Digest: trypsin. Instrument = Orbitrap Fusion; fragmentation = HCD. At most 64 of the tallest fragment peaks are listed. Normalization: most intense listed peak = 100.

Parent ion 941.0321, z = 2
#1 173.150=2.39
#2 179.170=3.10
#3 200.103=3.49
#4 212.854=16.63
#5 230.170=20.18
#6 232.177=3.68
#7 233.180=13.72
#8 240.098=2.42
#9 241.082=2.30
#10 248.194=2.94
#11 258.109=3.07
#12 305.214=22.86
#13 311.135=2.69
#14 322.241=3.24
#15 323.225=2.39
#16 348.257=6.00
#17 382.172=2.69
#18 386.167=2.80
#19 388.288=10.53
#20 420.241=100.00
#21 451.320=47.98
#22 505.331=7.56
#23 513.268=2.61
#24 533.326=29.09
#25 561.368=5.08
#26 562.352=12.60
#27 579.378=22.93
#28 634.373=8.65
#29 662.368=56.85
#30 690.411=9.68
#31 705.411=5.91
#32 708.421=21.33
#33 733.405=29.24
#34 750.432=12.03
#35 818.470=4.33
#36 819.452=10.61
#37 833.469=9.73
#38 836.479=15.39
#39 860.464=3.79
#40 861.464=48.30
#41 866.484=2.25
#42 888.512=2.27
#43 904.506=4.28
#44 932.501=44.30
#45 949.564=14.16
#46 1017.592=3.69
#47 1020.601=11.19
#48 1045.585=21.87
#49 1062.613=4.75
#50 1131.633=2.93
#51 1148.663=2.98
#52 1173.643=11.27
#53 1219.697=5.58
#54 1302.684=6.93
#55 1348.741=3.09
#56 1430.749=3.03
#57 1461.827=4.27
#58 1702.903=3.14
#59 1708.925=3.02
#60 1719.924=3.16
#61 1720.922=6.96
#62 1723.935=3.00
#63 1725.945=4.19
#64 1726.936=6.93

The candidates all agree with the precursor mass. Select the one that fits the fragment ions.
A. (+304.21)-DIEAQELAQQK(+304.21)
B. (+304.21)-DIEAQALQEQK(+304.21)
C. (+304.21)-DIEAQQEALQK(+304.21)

B, (+304.21)-DIEAQALQEQK(+304.21).

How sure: confident, 99%
What each peak is: 200.103 [int. AQ]; 240.098 [int. QE-H2O]; 258.109 [int. QE]; 305.214 [intact tag]; 386.167 [int. QEQ]; 420.241 [b1+]; 451.320 [y1+]; 505.331 [a2+]; 533.326 [b2+]; 561.368 [y2-H2O+]; 562.352 [y2-NH3+]; 579.378 [y2+]; 634.373 [a3+]; 662.368 [b3+]; 690.411 [y3-H2O+]; 705.411 [a4+]; 708.421 [y3+]; 733.405 [b4+]; 818.470 [y4-H2O+]; 819.452 [y4-NH3+]; 833.469 [a5+]; 836.479 [y4+]; 861.464 [b5+]; 904.506 [a6+]; 932.501 [b6+]; 949.564 [y5+]; 1017.592 [a7+]; 1020.601 [y6+]; 1045.585 [b7+]; 1131.633 [y7-NH3+]; 1148.663 [y7+]; 1173.643 [b8+]; 1219.697 [y8+]; 1302.684 [b9+]; 1348.741 [y9+]; 1430.749 [b10+]; 1461.827 [y10+]